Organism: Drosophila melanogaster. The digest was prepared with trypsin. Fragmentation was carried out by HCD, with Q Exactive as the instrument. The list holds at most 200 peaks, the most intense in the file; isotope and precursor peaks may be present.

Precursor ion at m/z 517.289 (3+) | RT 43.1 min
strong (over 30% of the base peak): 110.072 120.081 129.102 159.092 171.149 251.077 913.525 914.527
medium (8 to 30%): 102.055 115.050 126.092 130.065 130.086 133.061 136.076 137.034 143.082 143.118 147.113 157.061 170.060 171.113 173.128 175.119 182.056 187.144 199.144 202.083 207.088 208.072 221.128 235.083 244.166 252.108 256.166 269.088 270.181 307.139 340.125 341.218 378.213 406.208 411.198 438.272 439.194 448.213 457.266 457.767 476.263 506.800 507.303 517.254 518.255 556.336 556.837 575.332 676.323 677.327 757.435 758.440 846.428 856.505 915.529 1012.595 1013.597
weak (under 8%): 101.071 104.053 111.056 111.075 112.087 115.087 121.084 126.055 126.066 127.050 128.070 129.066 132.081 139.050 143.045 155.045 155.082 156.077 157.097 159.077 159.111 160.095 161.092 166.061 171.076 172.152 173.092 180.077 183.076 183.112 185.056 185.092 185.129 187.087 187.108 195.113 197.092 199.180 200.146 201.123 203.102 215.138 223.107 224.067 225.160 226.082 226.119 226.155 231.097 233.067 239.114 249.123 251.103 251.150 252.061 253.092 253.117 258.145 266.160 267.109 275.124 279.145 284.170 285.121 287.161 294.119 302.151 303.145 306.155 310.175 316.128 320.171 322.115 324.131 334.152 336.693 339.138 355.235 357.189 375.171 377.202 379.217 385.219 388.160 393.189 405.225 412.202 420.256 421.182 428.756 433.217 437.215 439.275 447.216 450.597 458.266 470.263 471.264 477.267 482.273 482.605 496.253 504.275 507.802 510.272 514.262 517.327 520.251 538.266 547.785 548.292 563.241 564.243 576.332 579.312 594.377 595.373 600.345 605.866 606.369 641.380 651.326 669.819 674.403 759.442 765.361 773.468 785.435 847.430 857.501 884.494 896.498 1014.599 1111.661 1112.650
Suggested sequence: DH[+15.9949]AVVVGVYRPPPK
Probability: 0.75
Fragment annotation:
immonium H	110.072
immonium H isotope	111.075
immonium R-NH3	112.087
y1-H2O+	129.102
y1-NH3+	130.086
immonium Y	136.076
y1+	147.113
internal VG	157.097
y3++	171.113
internal VV-CO	171.149
internal VV-CO isotope	172.152
internal PP	195.113
internal VV	199.144
internal VV isotope	200.146
y2-H2O+	226.155
y2+	244.166
b2-H2O+	251.077
internal VVG	256.166
b2+	269.088
internal AVV	270.181
internal YR	320.171
b3-H2O+	322.115
b3+	340.125
y3+	341.218
internal VVVG	355.235
a4+	411.198
a4+ isotope	412.202
b4-H2O+	421.182
y7++	428.756
y4+	438.272
b4+	439.194
y4+ isotope	439.275
y8++	457.266
y8++ isotope	457.767
y8++ 2nd isotope	458.266
internal GVYR	476.263
internal GVYR isotope	477.267
y9++	506.800
y9++ isotope	507.303
y9++ 2nd isotope	507.802
b5-H2O+	520.251
b5+	538.266
b10-H2O++	547.785
y10++	556.336
y10++ isotope	556.837
y5+	594.377
y11++	605.866
y11++ isotope	606.369
y6+	757.435
y6+ isotope	758.440
y6+ 2nd isotope	759.442
y7+	856.505
y8-NH3+	896.498
y8+	913.525
y8+ isotope	914.527
y8+ 2nd isotope	915.529
y9+	1012.595
y9+ isotope	1013.597
y9+ 2nd isotope	1014.599
y10+	1111.661